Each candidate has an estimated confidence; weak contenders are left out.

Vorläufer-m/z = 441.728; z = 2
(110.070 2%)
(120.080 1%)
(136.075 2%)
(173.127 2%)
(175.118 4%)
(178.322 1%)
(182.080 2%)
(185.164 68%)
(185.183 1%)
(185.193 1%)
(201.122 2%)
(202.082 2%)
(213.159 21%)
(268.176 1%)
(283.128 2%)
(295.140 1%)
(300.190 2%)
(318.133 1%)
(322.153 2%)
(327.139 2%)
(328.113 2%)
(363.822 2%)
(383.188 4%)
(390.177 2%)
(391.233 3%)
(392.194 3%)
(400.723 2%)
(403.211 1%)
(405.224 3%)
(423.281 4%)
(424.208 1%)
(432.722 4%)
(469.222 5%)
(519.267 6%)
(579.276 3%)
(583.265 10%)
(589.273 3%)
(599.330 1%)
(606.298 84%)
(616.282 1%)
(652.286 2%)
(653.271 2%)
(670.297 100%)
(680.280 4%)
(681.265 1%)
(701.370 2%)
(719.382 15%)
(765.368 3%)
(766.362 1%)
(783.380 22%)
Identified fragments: y1 = 175.118; y2 = 322.153; y3 = 469.222; y4 = 583.265; y5 = 670.297; y6 = 783.380; y6²⁺ = 392.194; b2 = 213.159; b3 = 300.190; y3-CH4SO = 405.224; y4-CH4SO = 519.267; y5-CH4SO = 606.298; y5-H2O = 652.286; y5-NH3 = 653.271; y5-NH3²⁺ = 327.139; y6-CH4SO = 719.382; y6-H2O = 765.368; y6-H2O²⁺ = 383.188; a2 = 185.164; precursor-H2O²⁺ = 432.722; internal LS-CO = 173.127; internal LS = 201.122; internal SN = 202.082; immonium F = 120.080
Peptide: VLSNFM[+15.9949]R
Posterior probability: 99%
Other candidates: none close
Molecular formula: C38H63N11O11S | Monoisotopic mass: 881.4429 Da | Share of listed intensity explained: 89% | Bonds covered: 6 of 6 | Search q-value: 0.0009 | Residues whose order the peaks leave open: none

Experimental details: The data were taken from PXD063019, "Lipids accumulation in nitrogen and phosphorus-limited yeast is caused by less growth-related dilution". Species listed for the study: Yarrowia lipolytica and Rhodotorula toruloides. Experimental condition: strain: IFO0880; material: cells; method: label-free data-dependent acquisition, Orbitrap Fusion Lumos. For digestion, trypsin was used. Ion dissociation was performed by HCD.